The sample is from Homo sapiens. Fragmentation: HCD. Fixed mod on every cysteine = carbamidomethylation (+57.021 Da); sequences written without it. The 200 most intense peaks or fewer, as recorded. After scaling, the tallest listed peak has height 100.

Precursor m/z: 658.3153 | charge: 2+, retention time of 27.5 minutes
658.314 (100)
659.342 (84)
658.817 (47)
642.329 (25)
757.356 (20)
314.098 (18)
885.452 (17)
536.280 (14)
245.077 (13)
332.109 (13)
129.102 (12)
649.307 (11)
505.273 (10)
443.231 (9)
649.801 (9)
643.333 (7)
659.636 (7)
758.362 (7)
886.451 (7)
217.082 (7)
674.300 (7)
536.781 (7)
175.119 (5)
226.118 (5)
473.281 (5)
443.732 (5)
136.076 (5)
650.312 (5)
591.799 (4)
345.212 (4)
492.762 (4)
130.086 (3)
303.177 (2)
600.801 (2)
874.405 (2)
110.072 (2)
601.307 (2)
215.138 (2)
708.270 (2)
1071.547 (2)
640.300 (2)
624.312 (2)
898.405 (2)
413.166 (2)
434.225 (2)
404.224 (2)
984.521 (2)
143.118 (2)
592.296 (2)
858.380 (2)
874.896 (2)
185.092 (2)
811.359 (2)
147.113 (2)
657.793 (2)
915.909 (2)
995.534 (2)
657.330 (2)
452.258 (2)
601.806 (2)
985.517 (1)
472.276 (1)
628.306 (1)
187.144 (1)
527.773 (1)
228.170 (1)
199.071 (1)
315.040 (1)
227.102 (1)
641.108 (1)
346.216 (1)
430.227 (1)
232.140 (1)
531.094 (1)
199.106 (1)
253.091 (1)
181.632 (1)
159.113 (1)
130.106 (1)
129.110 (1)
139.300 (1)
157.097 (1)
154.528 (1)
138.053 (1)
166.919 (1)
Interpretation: DESVKDHTTAGR
Assignment confidence: 99%
Modified residues: none
Monoisotopic mass: 1314.6164 Da
Precursor error: -0.3 ppm
Intensity explained: 69%
Cleavages seen: 11 of 11
Observed mass: 1314.616 Da
Order taken from the database: none
Interpreted peaks: 175.119 [y1], 232.140 [y2], 303.177 [y3], 404.224 [y4], 505.273 [y5], 642.329 [y6], 757.356 [y7], 885.452 [y8], 443.231 [y8²⁺], 984.521 [y9], 492.762 [y9²⁺], 1071.547 [y10], 536.280 [y10²⁺], 600.801 [y11²⁺], 245.077 [b2], 332.109 [b3], 674.300 [b6], 811.359 [b7], 434.225 [y8-H2O²⁺], 527.773 [y10-NH3²⁺], 591.799 [y11-H2O²⁺], 314.098 [b3-H2O], 413.166 [b4-H2O], 217.082 [a2], 649.307 [p-H2O²⁺], 649.801 [p-NH3²⁺], 658.314 [p²⁺], 228.170 [internal VK], 253.091 [internal DH], 430.227 [internal SVKD], 110.072 [immonium H], 443.732 [y8²⁺ isotope], 536.781 [y10²⁺ isotope], 592.296 [y11-H2O²⁺ isotope], 601.307 [y11²⁺ isotope], 601.806 [y11²⁺ 2nd isotope], 643.333 [y6 isotope], 658.817 [p²⁺ isotope], 758.362 [y7 isotope], 886.451 [y8 isotope], 985.517 [y9 isotope]